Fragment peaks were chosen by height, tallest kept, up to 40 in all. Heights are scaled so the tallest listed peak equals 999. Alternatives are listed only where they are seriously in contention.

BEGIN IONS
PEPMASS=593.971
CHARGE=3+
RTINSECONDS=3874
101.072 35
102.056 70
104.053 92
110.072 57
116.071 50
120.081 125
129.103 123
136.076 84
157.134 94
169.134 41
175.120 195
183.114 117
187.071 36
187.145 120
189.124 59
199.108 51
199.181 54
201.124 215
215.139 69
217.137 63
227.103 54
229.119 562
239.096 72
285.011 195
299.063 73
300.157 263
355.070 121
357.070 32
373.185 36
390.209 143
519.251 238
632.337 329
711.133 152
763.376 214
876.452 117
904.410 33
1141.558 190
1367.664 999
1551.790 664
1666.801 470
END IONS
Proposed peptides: {"IDALPESGVLMLENTR + a sodium ion in place of a proton (+21.982 Da) (site open)": "90%"}
Source protein: Phosphoglycerate kinase (pgk, A0A0B7GTT2) | Position in protein: 121-136 | Observed mass: 1778.891 Da
Peak annotations: 175.120 [y1] | 390.209 [y3] | 519.251 [y4] | 632.337 [y5] | 763.376 [y6] | 876.452 [y7] | 1367.664 [y12] | 1551.790 [y14] | 1666.801 [y15] | 229.119 [b2] | 300.157 [b3] | 373.185 [y3-NH3] | 201.124 [a2] | 187.071 [internal DA] | 102.056 [immonium E] | 104.053 [immonium M]

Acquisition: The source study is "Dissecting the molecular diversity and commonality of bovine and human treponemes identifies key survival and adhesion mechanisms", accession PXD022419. Conditions of this sample: material: cell pellet. The digestion used trypsin. Note that the instrument was Q Exactive.